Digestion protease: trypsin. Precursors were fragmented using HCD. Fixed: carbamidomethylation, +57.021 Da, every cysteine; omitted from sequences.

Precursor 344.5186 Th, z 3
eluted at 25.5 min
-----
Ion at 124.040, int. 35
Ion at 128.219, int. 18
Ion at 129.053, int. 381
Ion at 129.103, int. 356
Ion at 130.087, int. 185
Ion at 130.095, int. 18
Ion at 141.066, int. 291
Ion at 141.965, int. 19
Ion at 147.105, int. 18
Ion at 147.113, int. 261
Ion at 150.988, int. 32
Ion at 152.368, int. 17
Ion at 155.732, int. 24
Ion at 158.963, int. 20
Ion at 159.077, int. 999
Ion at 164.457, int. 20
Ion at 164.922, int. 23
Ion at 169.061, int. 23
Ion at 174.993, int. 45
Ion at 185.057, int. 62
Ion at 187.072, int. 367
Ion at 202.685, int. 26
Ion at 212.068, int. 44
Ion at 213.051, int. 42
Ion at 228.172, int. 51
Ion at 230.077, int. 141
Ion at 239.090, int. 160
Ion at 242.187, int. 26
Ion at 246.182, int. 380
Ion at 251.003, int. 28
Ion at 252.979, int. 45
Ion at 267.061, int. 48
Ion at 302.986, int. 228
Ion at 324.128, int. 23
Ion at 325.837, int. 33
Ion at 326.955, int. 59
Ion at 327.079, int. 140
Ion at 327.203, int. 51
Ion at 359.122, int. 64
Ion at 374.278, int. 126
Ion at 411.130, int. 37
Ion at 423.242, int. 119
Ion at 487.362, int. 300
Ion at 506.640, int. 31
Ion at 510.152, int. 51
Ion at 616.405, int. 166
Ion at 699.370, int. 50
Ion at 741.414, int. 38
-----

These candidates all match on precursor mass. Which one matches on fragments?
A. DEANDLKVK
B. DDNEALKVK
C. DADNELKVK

Choose C, DADNELKVK.

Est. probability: 0.99
Peak labels:
159.077: a2
246.182: y2
187.072: b2
129.103: y1-H2O
487.362: y4
147.113: y1
130.087: y1-NH3
616.405: y5
230.077: DN internal
374.278: y3
423.242: y7^2+
359.122: DNE internal
228.172: y2-H2O
242.187: LK internal
169.061: b2-H2O